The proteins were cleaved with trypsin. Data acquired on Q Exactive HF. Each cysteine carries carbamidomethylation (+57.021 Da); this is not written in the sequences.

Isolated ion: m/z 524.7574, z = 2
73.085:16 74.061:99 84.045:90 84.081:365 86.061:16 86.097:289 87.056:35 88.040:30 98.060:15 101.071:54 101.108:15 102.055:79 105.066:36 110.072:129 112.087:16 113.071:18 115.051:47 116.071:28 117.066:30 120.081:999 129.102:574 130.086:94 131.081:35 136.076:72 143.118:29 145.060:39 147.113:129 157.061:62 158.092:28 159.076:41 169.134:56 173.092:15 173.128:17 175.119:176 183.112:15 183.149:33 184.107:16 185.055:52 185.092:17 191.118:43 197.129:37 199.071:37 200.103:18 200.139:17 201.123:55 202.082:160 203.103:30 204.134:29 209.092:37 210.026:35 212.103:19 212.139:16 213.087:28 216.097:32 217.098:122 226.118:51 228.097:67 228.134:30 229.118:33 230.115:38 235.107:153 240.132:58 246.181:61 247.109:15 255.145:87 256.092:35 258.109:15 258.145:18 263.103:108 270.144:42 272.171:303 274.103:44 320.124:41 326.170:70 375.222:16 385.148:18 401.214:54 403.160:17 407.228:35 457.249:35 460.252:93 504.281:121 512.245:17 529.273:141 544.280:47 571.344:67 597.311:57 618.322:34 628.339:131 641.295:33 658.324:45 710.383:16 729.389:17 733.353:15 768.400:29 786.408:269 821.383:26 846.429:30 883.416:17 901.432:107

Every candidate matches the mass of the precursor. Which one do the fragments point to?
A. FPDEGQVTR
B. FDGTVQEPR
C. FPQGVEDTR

Answer: B

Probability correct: 0.99
Fragment annotation: 74.06 -> imm T, 84.05 -> imm E-H2O, 88.04 -> imm D, 101.07 -> imm Q, 102.06 -> imm E, 112.09 -> imm R-NH3, 120.08 -> imm F, 158.09 -> y1-NH3, 175.12 -> y1, 235.11 -> a2, 240.13 -> internal GTV-H2O, 255.15 -> y2-NH3, 256.09 -> internal DGT-H2O, 258.15 -> internal GTV, 263.10 -> b2, 272.17 -> y2, 274.10 -> internal DGT, 320.12 -> b3, 401.21 -> y3, 403.16 -> b4-H2O, 512.25 -> y4-NH3, 529.27 -> y4, 628.34 -> y5, 729.39 -> y6, 768.40 -> y7-H2O, 786.41 -> y7, 901.43 -> y8